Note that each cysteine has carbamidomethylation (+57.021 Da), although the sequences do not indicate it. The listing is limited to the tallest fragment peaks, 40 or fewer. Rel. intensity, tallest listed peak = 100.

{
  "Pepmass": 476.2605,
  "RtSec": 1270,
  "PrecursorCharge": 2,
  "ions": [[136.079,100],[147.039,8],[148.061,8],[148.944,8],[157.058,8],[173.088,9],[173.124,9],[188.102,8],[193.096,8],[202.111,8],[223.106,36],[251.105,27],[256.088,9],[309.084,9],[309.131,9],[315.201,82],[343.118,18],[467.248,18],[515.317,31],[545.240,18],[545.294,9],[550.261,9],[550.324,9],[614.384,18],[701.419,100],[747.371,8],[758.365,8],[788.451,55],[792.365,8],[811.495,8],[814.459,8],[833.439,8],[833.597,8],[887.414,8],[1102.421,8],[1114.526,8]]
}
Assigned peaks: 315.201 = y3, 515.317 = y5, 614.384 = y6, 701.419 = y7, 788.451 = y8, 251.105 = b2, 223.106 = a2, 467.248 = prec-18(2+)
Rank 1: YSSVSLPAK
ID confidence: 0.99
Also possible: none close
Monoisotopic mass: 950.5073 Da
Explained intensity: 52%
Backbone bonds with an ion: 5 of 8
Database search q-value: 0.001
From protein: Coronatine-insensitive protein 1 (LOC101510282, A0A1S2YEG3)
Protein's organism: Cicer arietinum
Precursor neutral mass: 950.506 Da
Residues whose order the peaks leave open: S5-L6, P7-K9

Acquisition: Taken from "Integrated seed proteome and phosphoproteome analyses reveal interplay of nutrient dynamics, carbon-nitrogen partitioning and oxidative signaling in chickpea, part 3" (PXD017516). Species sampled: Cicer arietinum. Phenol extraction with methanolic ammonium acetate precipitation, TFE-based in-solution trypsin digestion, TiO2 phosphopeptide enrichment; LC-MS/MS on TripleTOF 6600. The sample was digested using trypsin. What were the spectra measured on? TripleTOF 6600.